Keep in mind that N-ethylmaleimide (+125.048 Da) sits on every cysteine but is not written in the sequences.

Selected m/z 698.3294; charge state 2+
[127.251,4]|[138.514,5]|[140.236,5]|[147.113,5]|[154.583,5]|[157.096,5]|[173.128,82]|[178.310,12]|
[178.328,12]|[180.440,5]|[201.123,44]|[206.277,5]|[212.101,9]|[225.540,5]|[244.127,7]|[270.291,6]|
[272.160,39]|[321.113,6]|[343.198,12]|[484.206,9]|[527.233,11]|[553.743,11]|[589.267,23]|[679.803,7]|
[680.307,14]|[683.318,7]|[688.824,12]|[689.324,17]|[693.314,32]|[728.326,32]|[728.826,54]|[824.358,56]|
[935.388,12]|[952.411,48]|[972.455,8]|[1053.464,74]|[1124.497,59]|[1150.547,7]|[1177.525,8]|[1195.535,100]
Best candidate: TVAATQMNETSSR (almost certain)
Formula: C54H94N18O23S
Error: -1.2 ppm
Bonds covered: 6 of 12
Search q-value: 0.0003
Observed mass: 1394.644 Da
Interpreted peaks: y6 693.31 | y7 824.36 | y8 952.41 | y9 1053.46 | y9^2+ 527.23 | y10 1124.50 | y11 1195.54 | b2 201.12 | b3 272.16 | b4 343.20 | y8-NH3 935.39 | y10-H2O^2+ 553.74 | y11-H2O 1177.53 | y11-H2O^2+ 589.27 | a2 173.13 | p-H2O^2+ 689.32 | int(AAT) 244.13

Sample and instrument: Species listed for the study: Yarrowia lipolytica and Rhodotorula toruloides. The digesting enzyme was trypsin. The technique used to fragment the peptides was HCD.